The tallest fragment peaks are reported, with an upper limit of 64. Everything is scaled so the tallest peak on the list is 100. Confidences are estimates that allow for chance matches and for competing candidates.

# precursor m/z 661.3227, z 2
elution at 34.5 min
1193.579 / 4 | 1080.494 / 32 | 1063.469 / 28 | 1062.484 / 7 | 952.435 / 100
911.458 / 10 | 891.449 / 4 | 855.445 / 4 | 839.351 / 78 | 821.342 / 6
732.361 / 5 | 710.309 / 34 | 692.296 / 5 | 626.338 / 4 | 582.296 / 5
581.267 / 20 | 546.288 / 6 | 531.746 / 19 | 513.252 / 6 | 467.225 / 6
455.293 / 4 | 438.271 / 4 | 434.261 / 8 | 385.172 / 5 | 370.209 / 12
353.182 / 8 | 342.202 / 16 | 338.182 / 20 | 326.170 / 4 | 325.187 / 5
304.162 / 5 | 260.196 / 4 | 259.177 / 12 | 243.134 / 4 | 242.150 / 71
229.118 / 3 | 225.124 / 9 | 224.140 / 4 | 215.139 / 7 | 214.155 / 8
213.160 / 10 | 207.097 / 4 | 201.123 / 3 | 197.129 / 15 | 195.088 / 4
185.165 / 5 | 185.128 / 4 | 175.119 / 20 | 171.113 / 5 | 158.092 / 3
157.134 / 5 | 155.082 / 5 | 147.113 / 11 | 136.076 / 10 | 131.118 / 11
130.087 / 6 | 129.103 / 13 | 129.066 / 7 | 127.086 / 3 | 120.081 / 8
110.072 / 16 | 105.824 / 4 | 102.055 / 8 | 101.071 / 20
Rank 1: GALQLEENEYR
P(correct): 99%
Runners-up: none in contention
PTMs: none
Monoisotopic mass: 1320.6310 Da
Error: -0.1 ppm
Share of listed intensity explained: 70%
Cleavages seen: 9 of 10
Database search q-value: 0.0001
From protein: Myosin heavy chain, striated muscle-like isoform X1 (LOC116299520, A0A6P8IE54)
Protein positions: 737-747
Neutral mass: 1320.631 Da
Order not shown by the fragments: G1-A2
Ions assigned: 101.071 [a2], 102.055 [immonium E], 129.066 [b2], 136.076 [immonium Y], 157.134 [internal AL-CO], 158.092 [y1-NH3], 175.119 [y1], 185.128 [internal AL], 214.155 [a3], 215.139 [internal LE-CO], 224.140 [b3-H2O], 225.124 [internal LE-H2O], 242.150 [b3], 243.134 [internal LE], 338.182 [y2], 353.182 [b4-NH3], 370.209 [b4], 467.225 [y3], 531.746 [y8-H2O 2+], 581.267 [y4], 692.296 [y5-H2O], 710.309 [y5], 821.342 [y6-H2O], 839.351 [y6], 952.435 [y7], 1062.484 [y8-H2O], 1063.469 [y8-NH3], 1080.494 [y8], 1193.579 [y9]

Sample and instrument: Species sampled: Actinia fragacea. Sample conditions: extract: SDT buffer protein extract, trypsin digest. The protease used was trypsin. The peptide ions were fragmented by HCD; the mass spectrometer was Q Exactive HF.